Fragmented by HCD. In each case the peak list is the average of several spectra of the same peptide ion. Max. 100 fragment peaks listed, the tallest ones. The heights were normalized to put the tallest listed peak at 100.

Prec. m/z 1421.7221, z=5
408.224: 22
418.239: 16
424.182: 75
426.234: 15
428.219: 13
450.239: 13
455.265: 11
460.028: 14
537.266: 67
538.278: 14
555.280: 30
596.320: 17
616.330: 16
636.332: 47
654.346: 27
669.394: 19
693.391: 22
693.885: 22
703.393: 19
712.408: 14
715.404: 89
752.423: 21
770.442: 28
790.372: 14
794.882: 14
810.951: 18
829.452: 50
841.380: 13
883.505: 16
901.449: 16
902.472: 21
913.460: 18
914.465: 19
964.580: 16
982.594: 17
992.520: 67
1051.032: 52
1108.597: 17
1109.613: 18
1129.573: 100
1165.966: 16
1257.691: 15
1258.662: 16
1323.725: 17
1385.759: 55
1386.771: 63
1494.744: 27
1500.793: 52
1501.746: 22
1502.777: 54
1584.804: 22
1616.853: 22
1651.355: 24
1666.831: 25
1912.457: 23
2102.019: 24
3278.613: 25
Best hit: ESGPALVKPTQTLTLTC(cam)TFSGFSLSTAGM(ox)SVGWIRQPPGKALEWLADIWWDDKKHYNPSLKDR 35%; else ESGPALVKPTQTLTLTC(cam)TFSGFSLSTAGMSVGW(ox)IRQPPGKALEWLADIWWDDKKHYNPSLKDR 15%; else ESGPALVKPTQTLTLTC(cam)TFSGFSLSTAGMSVGWIRQPPGKALEW(ox)LADIWWDDKKHYNPSLKDR 5%
The doubt is over which residue is modified.
Annotated peaks (top candidate): y9 at 1129.573, y6 at 715.404, b5-H2O at 424.182, b6-H2O at 537.266, y8 at 992.520, y11 M+1 at 1386.771, y11 at 1385.759, y12 at 1500.793, y16++ at 1051.032, y7 at 829.452, b7-H2O at 636.332, b6 at 555.280, b7 at 654.346, y27 at 3278.613, y11++ M+1 at 693.885, y11++ at 693.391, b31-H2O++ at 1584.804, b14-H2O++ at 703.393, b16-NH3++ at 810.951, b11 M+1 at 1109.613, b12-H2O++ at 596.320, b11 at 1108.597, y3 at 418.239, y14++ at 901.449, b6-H2O M+1 at 538.278, int PTQT at 428.219, int KPTQ at 455.265